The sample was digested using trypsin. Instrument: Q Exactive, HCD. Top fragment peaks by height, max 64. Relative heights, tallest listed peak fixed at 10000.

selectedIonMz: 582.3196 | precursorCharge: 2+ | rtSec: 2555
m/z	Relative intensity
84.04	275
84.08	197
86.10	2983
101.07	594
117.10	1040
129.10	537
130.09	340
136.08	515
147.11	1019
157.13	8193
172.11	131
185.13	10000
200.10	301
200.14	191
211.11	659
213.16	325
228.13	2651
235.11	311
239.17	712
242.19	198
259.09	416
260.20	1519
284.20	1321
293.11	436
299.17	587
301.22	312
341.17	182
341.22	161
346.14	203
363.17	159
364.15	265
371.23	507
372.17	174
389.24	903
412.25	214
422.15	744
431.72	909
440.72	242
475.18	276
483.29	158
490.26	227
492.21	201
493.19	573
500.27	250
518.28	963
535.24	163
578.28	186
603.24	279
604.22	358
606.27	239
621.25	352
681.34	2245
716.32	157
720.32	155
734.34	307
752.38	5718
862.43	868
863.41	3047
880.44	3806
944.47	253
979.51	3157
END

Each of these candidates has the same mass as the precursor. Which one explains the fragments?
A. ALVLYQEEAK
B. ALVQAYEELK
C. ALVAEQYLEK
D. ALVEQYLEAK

Answer: B
Ion types: b and y; matched: 7 for A, 15 for B, 8 for C and 7 for D.

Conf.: 0.99
Peak identities: 147.11 = y1, 260.20 = y2, 389.24 = y3, 518.28 = y4, 681.34 = y5, 341.17 = y5 2+, 752.38 = y6, 880.44 = y7, 440.72 = y7 2+, 979.51 = y8, 490.26 = y8 2+, 185.13 = b2, 284.20 = b3, 412.25 = b4, 483.29 = b5, 129.10 = y1-H2O, 130.09 = y1-NH3, 242.19 = y2-H2O, 371.23 = y3-H2O, 500.27 = y4-H2O, 862.43 = y7-H2O, 863.41 = y7-NH3, 431.72 = y7-H2O 2+, 157.13 = a2, 172.11 = int. QA-CO, 200.10 = int. QA, 200.14 = int. VQ-CO, 213.16 = int. LV, 228.13 = int. VQ, 235.11 = int. AY, 259.09 = int. EE, 293.11 = int. YE, 299.17 = int. VQA, 341.22 = int. LVQ, 346.14 = int. AYE-H2O, 363.17 = int. QAY, 364.15 = int. AYE, 372.17 = int. EEL, 422.15 = int. YEE, 492.21 = int. QAYE, 493.19 = int. AYEE, 535.24 = int. YEEL, 84.04 = immonium E-H2O, 84.08 = immonium K-NH3, 86.10 = immonium L/I, 101.07 = immonium Q, 136.08 = immonium Y